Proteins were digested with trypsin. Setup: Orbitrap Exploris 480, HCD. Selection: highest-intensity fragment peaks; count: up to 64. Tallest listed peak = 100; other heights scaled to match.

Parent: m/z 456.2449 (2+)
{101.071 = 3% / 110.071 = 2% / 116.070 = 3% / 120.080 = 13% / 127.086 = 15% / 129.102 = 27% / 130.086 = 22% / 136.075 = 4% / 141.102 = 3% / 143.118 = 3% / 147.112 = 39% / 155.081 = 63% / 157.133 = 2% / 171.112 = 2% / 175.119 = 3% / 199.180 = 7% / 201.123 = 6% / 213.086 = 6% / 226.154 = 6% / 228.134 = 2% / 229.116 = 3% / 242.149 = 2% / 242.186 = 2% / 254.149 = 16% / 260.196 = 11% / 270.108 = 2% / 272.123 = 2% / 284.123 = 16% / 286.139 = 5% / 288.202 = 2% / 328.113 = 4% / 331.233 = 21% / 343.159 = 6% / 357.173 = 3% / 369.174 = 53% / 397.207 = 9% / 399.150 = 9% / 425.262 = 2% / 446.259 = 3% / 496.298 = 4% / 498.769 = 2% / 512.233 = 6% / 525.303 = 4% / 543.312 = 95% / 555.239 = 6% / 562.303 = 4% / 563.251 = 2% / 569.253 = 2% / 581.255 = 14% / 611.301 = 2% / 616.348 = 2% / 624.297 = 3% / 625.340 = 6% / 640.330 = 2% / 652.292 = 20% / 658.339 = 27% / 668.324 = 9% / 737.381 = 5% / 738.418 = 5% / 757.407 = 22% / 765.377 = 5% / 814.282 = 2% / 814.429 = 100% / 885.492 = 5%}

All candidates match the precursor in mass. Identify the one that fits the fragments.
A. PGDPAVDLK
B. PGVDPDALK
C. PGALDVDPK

The answer is PGVDPDALK, option B.

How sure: 99%
Peaks accounted for:
* 127.086 = a2
* 129.102 = y1-H2O
* 130.086 = y1-NH3
* 147.112 = y1
* 155.081 = b2
* 213.086 = int(DP)
* 226.154 = a3
* 242.186 = y2-H2O
* 254.149 = b3
* 260.196 = y2
* 272.123 = int(GVD)
* 284.123 = int(PDA)
* 328.113 = int(DPD)
* 331.233 = y3
* 369.174 = b4
* 397.207 = int(PDAL)
* 399.150 = int(DPDA)
* 446.259 = y4
* 525.303 = y5-H2O
* 543.312 = y5
* 581.255 = b6
* 624.297 = a7
* 640.330 = y6-H2O
* 652.292 = b7
* 658.339 = y6
* 737.381 = a8
* 757.407 = y7
* 765.377 = b8
* 814.429 = y8